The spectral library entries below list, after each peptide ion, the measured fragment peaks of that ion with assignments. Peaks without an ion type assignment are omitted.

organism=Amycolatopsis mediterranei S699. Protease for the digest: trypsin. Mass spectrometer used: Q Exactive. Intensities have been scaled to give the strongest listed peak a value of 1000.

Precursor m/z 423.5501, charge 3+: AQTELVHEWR
101.07 78 <imm(Q)> | 102.06 143 <imm(E)> | 110.07 442 <imm(H)> | 159.09 70 <imm(W)> | 175.12 303 <y1> | 183.08 333 <b2-NH3> |
200.10 303 <b2> | 203.10 267 <int(TE-CO)> | 213.09 43 <int(TE-H2O)> | 215.14 103 <int(EL-CO)> | 231.10 546 <int(TE)> | 243.13 44 <int(EL)> |
314.15 493 <y4²⁺> | 344.18 238 <int(TEL)> | 361.20 466 <y2> | 363.69 193 <y5²⁺> | 420.23 200 <y6²⁺> | 475.74 153 <y7-H2O²⁺> |
484.75 39 <y7²⁺> | 490.24 412 <y3> | 535.28 238 <y8²⁺> | 590.30 39 <y9-H2O²⁺> | 590.79 165 <y9-NH3²⁺> | 627.30 1000 <y4> |
709.34 42 <y5-NH3> | 726.37 551 <y5> | 839.45 349 <y6>
Posterior probability: 99%